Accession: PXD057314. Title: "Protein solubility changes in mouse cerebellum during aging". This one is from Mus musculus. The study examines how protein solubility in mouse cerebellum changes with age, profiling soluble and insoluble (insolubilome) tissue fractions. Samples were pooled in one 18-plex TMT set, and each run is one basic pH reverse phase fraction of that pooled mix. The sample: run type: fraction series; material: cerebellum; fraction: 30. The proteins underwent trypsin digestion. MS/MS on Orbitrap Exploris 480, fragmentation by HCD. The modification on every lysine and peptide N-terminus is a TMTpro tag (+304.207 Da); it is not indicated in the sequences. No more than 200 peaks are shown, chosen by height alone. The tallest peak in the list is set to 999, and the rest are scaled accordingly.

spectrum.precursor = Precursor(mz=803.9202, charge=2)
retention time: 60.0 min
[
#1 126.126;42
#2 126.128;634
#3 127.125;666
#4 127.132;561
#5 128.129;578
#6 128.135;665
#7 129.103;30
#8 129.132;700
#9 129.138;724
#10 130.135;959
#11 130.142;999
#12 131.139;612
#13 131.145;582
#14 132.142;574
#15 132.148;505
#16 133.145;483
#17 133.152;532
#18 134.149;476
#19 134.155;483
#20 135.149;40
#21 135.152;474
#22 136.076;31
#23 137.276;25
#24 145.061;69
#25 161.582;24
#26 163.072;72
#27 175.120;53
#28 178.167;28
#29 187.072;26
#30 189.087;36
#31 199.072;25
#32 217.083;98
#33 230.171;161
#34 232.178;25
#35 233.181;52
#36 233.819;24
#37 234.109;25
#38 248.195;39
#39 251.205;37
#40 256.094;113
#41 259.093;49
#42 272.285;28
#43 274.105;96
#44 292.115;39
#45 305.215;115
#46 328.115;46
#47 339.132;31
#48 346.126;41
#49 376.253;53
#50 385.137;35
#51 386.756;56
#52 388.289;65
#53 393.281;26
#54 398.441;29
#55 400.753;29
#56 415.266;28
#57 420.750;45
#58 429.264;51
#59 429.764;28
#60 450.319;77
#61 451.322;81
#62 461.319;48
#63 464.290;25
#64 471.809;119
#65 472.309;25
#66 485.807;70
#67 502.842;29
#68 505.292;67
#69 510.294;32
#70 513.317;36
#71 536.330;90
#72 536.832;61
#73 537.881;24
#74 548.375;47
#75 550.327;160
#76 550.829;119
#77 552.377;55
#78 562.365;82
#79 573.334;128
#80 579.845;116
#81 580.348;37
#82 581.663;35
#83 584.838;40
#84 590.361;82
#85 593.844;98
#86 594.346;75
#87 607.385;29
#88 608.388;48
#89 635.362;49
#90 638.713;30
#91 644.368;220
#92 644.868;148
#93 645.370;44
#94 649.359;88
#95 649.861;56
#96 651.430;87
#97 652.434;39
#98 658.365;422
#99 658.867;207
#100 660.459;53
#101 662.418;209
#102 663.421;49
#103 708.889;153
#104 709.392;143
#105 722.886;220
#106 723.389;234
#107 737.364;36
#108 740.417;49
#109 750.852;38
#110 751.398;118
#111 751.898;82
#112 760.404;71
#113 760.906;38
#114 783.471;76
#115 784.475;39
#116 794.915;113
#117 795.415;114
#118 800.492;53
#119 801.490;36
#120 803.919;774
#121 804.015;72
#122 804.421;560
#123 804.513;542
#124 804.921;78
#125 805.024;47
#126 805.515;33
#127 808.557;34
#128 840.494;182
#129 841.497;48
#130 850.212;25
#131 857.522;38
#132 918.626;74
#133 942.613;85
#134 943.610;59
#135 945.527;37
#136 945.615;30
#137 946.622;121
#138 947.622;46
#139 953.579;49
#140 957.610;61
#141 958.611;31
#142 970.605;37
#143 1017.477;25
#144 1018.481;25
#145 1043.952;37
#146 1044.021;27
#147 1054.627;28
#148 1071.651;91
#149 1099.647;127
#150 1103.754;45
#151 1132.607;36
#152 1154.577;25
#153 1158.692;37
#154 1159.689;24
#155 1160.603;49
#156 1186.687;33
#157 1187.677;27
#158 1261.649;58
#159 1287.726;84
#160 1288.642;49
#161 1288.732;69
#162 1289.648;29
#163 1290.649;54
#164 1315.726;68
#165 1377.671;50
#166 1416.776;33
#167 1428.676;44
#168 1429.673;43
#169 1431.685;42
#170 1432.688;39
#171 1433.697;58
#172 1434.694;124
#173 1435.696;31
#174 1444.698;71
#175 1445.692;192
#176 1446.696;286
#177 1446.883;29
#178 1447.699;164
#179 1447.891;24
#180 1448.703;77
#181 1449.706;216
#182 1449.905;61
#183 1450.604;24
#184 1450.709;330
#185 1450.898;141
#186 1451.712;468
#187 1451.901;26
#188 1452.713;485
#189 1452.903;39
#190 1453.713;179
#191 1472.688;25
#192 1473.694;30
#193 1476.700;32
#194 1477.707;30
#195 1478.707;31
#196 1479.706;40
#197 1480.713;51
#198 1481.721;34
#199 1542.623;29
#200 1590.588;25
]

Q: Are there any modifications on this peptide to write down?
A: Negative.

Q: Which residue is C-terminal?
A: Serine (S)

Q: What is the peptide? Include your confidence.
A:
1) REPLGLESEEGS | 0.99

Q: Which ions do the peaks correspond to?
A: [(126.126, "tag reporter"), (126.128, "tag reporter"), (127.125, "tag reporter"), (127.132, "tag reporter"), (128.129, "tag reporter"), (128.135, "tag reporter"), (129.132, "tag reporter"), (129.138, "tag reporter"), (130.135, "tag reporter"), (130.142, "tag reporter"), (131.139, "tag reporter"), (131.145, "tag reporter"), (132.142, "tag reporter"), (132.148, "tag reporter"), (133.145, "tag reporter"), (133.152, "tag reporter"), (134.149, "tag reporter"), (134.155, "tag reporter"), (135.149, "tag reporter"), (135.152, "tag reporter"), (145.061, "y2-H2O"), (163.072, "y2"), (274.105, "y3-H2O"), (292.115, "y3"), (305.215, "cleaved tag"), (328.115, "internal-ESE-H2O"), (346.126, "internal-ESE"), (461.319, "b1"), (485.807, "b6++"), (510.294, "internal-PLGLE"), (550.327, "b7++"), (550.829, "b7++ isotope"), (562.365, "a2"), (573.334, "b2-NH3"), (584.838, "b8-H2O++"), (590.361, "b2"), (593.844, "b8++"), (594.346, "b8++ isotope"), (649.359, "b9-H2O++"), (649.861, "b9-H2O++ isotope"), (658.365, "b9++"), (658.867, "b9++ isotope"), (722.886, "b10++"), (723.389, "b10++ isotope"), (751.398, "b11++"), (751.898, "b11++ isotope"), (783.471, "b4-NH3"), (784.475, "b4-NH3 isotope"), (794.915, "parent-H2O++"), (795.415, "parent-H2O++ isotope"), (800.492, "b4"), (801.490, "b4 isotope"), (803.919, "parent++"), (804.421, "parent++ isotope"), (804.921, "parent++ 2nd isotope"), (840.494, "b5-NH3"), (841.497, "b5-NH3 isotope"), (857.522, "b5"), (942.613, "a6"), (943.610, "a6 isotope"), (953.579, "b6-NH3"), (970.605, "b6"), (1017.477, "y10"), (1018.481, "y10 isotope"), (1071.651, "a7"), (1099.647, "b7"), (1158.692, "a8"), (1159.689, "a8 isotope"), (1186.687, "b8"), (1287.726, "a9"), (1288.732, "a9 isotope"), (1315.726, "b9")]

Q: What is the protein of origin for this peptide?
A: E3 ubiquitin-protein ligase RNF25 (Rnf25, Q9QZR0), residues 445 to 456.

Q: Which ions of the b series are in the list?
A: b1, b2, b4, b5, b6, b7, b8, b9, b10 and b11.

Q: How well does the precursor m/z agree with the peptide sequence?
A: The theoretical value, m/z 803.9158, yields a relative error of +5.5 ppm.